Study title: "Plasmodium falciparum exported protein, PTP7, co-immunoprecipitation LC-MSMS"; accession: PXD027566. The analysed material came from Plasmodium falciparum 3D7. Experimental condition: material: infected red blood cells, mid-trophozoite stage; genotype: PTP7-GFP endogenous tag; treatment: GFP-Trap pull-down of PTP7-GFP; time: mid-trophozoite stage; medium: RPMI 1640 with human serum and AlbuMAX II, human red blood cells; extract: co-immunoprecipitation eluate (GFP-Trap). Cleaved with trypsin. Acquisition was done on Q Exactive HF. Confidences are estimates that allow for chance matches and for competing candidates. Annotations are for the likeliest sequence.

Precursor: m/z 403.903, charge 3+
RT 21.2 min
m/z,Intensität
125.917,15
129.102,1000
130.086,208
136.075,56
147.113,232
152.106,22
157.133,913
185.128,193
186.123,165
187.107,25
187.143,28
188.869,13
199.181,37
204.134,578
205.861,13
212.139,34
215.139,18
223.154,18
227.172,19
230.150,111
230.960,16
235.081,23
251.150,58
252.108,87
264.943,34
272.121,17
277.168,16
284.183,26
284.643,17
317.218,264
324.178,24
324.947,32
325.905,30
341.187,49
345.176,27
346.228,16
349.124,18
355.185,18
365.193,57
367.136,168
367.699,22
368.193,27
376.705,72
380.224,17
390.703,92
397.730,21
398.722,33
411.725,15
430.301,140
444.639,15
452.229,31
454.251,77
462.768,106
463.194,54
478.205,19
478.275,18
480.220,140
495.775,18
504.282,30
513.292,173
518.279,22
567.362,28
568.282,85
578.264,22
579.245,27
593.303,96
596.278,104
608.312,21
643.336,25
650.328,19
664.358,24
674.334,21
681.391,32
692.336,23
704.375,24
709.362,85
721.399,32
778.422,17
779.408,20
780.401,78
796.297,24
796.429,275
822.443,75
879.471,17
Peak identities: 129.102 (y1-H2O+) | 130.086 (y1-NH3+) | 147.113 (y1+) | 157.133 (a2+) | 185.128 (b2+) | 186.123 (y2-H2O+) | 187.107 (y2-NH3+) | 187.143 (internal LT-CO) | 204.134 (y2+) | 212.139 (internal TK-H2O) | 215.139 (internal LT) | 223.154 (internal HL-CO) | 230.150 (internal TK) | 251.150 (internal HL) | 252.108 (internal NH) | 284.183 (y5++) | 317.218 (y3+) | 345.176 (internal TKD) | 365.193 (internal NHL) | 367.136 (internal DNH) | 380.224 (y10+++) | 390.703 (b7++) | 398.722 (y7++) | 430.301 (y4+) | 454.251 (y8-NH3++) | 462.768 (y8++) | 478.275 (internal NHLL) | 480.220 (internal DNHL) | 504.282 (y9-H2O++) | 513.292 (y9++) | 567.362 (y5+) | 643.336 (b6+) | 778.422 (y7-H2O+) | 779.408 (y7-NH3+) | 780.401 (b7+) | 796.429 (y7+)
Proposed peptide: ALTKDNHLLGK (99%)
Modifications: none
Elemental formula: C53H92N16O16
Calculated monoisotopic mass: 1208.6877 Da
Measured neutral mass: 1208.687 Da
Order not fixed by the main ion series: D5-N6